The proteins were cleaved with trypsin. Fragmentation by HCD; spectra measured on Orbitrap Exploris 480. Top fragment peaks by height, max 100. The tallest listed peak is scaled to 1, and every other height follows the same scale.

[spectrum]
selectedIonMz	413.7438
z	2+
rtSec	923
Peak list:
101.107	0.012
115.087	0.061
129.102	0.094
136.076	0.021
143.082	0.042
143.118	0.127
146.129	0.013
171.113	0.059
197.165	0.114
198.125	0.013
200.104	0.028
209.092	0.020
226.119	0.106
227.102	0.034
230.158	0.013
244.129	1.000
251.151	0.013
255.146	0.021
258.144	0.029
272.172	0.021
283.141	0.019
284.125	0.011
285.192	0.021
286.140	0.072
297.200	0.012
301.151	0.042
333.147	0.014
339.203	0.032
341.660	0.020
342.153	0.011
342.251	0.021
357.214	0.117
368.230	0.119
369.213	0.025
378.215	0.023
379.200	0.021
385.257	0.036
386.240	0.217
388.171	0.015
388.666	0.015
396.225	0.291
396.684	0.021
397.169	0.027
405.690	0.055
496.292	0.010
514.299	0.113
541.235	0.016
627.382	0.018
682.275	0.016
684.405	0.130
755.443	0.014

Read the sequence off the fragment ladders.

The neutral mass calculated from the precursor m/z 413.7438 and charge 2+ is 825.473 Da.

y series, C-terminal end first, starting from the mass of water plus a proton (19.018):
y2 272.172: +253.154 = maybe P + R; order not shown
y3 385.257: +113.085 = L/I
y4 514.299: +129.042 = E
y5 627.382: +113.083 = L/I
y6 684.405: +57.023 = G
y7 755.443: +71.038 = A
Last y -> MH+ (whole peptide): 71.04 = A

With a proton (1.007) as the starting point, the b ladder from the N-terminus reads:
b2 143.082: +142.075 = perhaps A + A
b3 200.104: +57.022 = G

From these steps alone: AAGLEL<253.154>. Any L could be I.

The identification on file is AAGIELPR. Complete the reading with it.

Gap 253.154 -> PR (253.154)
The peptide's calculated mass is 825.471 Da.

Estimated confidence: confident
Marked peaks:
684.405: y6
368.230: y3-NH3
514.299: y4
115.087: a2
143.082: b2
385.257: y3
200.104: b3
272.172: y2
255.146: y2-NH3
627.382: y5
755.443: y7
496.292: y4-H2O